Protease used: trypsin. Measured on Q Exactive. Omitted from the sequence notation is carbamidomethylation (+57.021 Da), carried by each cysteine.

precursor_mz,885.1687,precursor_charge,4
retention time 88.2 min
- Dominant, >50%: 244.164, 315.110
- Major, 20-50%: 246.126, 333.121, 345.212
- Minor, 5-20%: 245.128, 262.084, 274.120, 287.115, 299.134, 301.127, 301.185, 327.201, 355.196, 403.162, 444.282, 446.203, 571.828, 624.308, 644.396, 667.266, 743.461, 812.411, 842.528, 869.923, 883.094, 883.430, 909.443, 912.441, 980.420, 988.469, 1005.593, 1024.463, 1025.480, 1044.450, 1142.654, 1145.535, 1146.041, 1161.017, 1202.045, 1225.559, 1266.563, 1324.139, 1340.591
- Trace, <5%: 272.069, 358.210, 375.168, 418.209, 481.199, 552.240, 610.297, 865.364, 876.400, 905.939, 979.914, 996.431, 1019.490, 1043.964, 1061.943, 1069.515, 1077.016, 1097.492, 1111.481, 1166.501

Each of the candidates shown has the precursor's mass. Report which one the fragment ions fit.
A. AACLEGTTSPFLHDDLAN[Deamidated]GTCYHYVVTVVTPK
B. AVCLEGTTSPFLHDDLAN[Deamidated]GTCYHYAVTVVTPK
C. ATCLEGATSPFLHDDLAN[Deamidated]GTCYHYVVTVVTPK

ATCLEGATSPFLHDDLAN[Deamidated]GTCYHYVVTVVTPK, labeled C. Ion matches (b and y): 16 for A, 5 for B and 19 for C.

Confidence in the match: confident
Annotated peaks: 244.164 y2, 315.110 b3-H2O, 246.126 CL-CO internal, 333.121 b3, 345.212 y3, 1005.593 y9, 274.120 CL internal, 403.162 CLE internal, 1146.041 y20²⁺ M+1, 842.528 y8, 883.430 y23³⁺ M+1, 812.411 y14²⁺, 327.201 y3-H2O, 262.084 TC internal, 1145.535 y20²⁺, 869.923 y15²⁺, 743.461 y7, 644.396 y6, 1142.654 y10, 571.828 y10²⁺, 446.203 b4, 245.128 PF internal, 883.094 y23³⁺, 988.469 y27³⁺, 444.282 y4, 301.127 YH internal, 1324.139 y23²⁺, 1077.016 y19²⁺, 1019.490 y18²⁺, 358.210 PFL internal, 610.297 PFLHD internal, 418.209 a4, 375.168 TCL internal, 481.199 LHDD internal